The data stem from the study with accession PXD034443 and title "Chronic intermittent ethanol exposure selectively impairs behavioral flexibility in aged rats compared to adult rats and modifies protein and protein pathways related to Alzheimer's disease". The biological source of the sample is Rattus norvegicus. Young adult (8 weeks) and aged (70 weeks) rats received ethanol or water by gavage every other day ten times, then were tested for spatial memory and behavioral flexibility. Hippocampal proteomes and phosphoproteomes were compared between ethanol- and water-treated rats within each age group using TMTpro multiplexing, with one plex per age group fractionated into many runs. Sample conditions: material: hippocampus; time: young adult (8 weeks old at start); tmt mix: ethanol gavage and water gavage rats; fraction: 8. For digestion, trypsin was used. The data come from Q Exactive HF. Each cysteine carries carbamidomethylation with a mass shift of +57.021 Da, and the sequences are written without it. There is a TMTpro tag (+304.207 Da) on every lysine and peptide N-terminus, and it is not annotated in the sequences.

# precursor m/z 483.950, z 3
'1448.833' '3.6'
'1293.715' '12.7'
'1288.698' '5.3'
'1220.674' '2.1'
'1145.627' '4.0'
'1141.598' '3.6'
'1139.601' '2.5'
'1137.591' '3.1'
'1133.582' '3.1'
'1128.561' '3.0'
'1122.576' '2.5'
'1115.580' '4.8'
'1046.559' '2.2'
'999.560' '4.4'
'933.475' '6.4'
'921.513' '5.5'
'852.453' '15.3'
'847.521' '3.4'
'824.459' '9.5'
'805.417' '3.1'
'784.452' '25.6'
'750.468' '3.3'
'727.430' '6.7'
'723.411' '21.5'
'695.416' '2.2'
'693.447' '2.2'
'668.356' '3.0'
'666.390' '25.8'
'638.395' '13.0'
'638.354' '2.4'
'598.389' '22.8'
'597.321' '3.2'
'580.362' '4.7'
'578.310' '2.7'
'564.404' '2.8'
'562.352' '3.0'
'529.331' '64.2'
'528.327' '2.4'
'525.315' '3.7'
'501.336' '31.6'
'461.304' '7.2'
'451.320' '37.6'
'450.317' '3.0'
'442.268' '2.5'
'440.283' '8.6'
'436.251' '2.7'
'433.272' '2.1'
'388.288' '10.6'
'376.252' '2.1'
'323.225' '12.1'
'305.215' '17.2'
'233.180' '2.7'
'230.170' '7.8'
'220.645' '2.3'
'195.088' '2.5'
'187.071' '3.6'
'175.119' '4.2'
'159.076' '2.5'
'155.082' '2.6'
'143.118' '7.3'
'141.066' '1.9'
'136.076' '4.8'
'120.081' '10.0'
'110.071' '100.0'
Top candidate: E[-18.0106]LHGEFK
Match probability: 0.90
Mods: dehydration on E1 | Formula: C55[13C]14H106N12[15N]4O17 | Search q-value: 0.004 | Protein's organism: Rattus norvegicus | Residues whose order the peaks leave open: E1-L2
Explained peaks:
110.071: imm. H
120.081: imm. F
159.076: internal GE-CO
187.071: internal GE
195.088: internal HG
305.215: whole tag
451.320: y1
501.336: a2
529.331: b2
598.389: y2
638.395: a3
666.390: b3
695.416: a4
723.411: b4
727.430: y3
784.452: y4
824.459: a5
852.453: b5
921.513: y5